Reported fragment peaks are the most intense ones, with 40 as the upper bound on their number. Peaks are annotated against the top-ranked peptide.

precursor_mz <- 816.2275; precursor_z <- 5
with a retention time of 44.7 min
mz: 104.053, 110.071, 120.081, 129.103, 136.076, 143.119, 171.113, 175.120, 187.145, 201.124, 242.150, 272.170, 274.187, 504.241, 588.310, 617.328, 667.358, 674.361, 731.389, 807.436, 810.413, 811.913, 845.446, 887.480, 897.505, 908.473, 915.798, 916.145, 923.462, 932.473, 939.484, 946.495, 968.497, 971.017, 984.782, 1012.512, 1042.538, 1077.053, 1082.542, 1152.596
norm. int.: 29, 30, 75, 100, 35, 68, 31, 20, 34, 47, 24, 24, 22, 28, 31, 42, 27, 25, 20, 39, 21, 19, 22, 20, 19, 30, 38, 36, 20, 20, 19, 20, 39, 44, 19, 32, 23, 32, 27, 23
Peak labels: 104.053 (imm. M); 110.071 (imm. H); 120.081 (imm. F); 136.076 (imm. Y); 175.120 (y1); 242.150 (internal IAG); 274.187 (y2); 588.310 (y6); 897.505 (y9); 908.473 (b9); 971.017 (y18^2); 1077.053 (y20^2); 1152.596 (b11)
Leading candidate: EGLSHLSLAMLSPGDVVFAPDPTYPIHTYAPVIAGADVR (confidence 0.60)

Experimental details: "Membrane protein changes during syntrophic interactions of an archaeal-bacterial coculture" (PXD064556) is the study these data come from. Organisms in this study: Nitratidesulfovibrio vulgaris str. Hildenborough and Methanococcus maripaludis S2. Experimental condition: material: whole cells; medium: CCMA medium, anaerobic, 37 °C; time: stationary phase. Proteins were subjected to digestion with trypsin. How were the spectra acquired? On Orbitrap Exploris 480, using HCD.